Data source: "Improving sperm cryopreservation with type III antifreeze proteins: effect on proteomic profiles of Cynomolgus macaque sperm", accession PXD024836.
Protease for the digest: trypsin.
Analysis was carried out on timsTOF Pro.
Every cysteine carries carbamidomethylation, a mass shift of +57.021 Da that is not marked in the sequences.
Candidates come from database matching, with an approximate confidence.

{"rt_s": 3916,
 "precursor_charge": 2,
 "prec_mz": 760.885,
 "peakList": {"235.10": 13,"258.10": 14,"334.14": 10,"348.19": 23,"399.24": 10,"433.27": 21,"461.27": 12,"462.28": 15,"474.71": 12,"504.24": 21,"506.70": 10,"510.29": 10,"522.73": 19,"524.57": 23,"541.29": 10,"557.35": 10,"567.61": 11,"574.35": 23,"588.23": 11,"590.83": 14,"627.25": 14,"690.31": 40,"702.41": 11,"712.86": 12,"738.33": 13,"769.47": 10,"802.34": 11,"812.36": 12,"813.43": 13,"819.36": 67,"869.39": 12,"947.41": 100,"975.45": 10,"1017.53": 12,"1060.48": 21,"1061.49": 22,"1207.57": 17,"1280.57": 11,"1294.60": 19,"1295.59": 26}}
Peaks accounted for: 504.24 y5, 690.31 y6 +W, 819.36 y7 +E, 947.41 y8 +Q, 1060.48 y9 +L, 1207.57 y10 +F, 1294.60 y11 +S, 461.27 b4, 574.35 b5 +L, 702.41 b6 +Q, 1017.53 b8 +EW, 802.34 y7-NH3, 813.43 b7-H2O, 235.10 int(SF), 258.10 int(QE), 1061.49 y9 iso1
What it could be:
#1 LLSFLQEWDNAGK (near certain)
Elemental formula: C70H105N17O21; Intensity explained: 56%; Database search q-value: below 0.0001; Measured neutral mass: 1519.755 Da; Order taken from the database: D9-K13